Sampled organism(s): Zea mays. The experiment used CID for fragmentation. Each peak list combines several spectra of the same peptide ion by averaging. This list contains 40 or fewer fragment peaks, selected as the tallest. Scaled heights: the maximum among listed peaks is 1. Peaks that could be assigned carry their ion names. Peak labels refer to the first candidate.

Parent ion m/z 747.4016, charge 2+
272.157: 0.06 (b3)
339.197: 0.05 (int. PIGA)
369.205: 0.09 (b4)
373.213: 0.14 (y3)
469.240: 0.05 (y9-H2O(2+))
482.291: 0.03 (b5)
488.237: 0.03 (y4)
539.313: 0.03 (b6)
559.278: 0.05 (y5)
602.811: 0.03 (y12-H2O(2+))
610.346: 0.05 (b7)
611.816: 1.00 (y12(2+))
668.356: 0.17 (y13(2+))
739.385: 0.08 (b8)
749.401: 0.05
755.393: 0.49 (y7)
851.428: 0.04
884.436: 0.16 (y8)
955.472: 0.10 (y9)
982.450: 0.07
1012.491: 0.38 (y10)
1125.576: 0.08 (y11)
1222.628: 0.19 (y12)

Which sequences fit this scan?
SALPIGAEPVADPTR
Conf.: 99%

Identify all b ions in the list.
b3, b4, b5, b6, b7 and b8.